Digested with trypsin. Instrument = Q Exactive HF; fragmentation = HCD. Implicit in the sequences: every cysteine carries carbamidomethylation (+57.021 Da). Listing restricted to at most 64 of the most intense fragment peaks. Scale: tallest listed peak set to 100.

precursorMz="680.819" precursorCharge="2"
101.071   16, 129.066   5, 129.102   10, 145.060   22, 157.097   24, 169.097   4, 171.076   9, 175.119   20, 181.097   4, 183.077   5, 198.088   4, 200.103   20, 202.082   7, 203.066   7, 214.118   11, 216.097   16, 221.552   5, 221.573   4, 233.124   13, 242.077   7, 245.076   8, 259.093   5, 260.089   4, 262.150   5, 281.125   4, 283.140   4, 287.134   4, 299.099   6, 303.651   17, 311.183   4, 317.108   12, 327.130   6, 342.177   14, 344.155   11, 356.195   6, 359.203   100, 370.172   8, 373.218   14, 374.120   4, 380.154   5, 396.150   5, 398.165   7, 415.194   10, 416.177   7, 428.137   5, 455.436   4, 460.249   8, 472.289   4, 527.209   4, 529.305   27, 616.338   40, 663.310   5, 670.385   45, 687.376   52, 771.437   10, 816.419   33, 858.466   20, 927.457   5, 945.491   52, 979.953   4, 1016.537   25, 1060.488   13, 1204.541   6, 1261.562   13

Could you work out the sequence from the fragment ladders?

Given a precursor m/z of 680.819 and a charge of 2+, the neutral mass equals 1359.623 Da.

Series: y; read from: C-terminus; start: water plus a proton (19.018):
y1 175.119: +156.101 = R
y2 262.150: +87.031 = S
y3 359.203: +97.053 = P
y4 472.289: +113.086 = L/I
y5 529.305: +57.016 = G
y6 616.338: +87.033 = S
y7 687.376: +71.038 = A
y8 816.419: +129.043 = E
y10 1060.488: +244.069 = perhaps D + E, or M(+15.99) + P (order unknown)
y12 1204.541: +144.053 = perhaps G + S (order unknown)
y13 1261.562: +57.021 = G
Beyond the last y ion, up to the whole peptide (MH+): 99.07 = V

The b ladder begins at 1.007 (a proton) and is read from the N-terminus:
b? 157.097: +156.090 = perhaps R, or G + V (order unknown)
b? 214.118: +57.021 = G
b? 416.177: +202.059 = perhaps A + M, or D + S (order unknown)

Across the two ladders, b 214.118 to the complement of y 1060.488: 87.03 = S
Across the two ladders, b 416.177 to the complement of y 1060.488: 115.03 = D
Across the two ladders, b 416.177 to the complement of y 816.419: 129.04 = E

Assigned peptide VGGSDEEASGIPSR, theoretical mass 1359.627 Da. Note that the steps do not separate L from I.

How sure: 0.99
Identified fragments: a2 (129.102) | internal GS (145.060) | b2 (157.097) | y1 (175.119) | internal ASG-H2O (198.088) | internal GGS (202.082) | internal SD (203.066) | b3 (214.118) | internal ASG (216.097) | internal GSD-H2O (242.077) | internal DE (245.076) | internal EE (259.093) | internal GSD (260.089) | y2 (262.150) | b4-H2O (283.140) | internal GGSD (317.108) | y3-NH3 (342.177) | y3 (359.203) | internal DEE (374.120) | b5-H2O (398.165) | b5 (416.177) | y4 (472.289) | b6-H2O (527.209) | y5 (529.305) | y6 (616.338) | y7 (687.376) | y8 (816.419) | y9-H2O (927.457) | y10 (1060.488) | y12 (1204.541) | y13 (1261.562)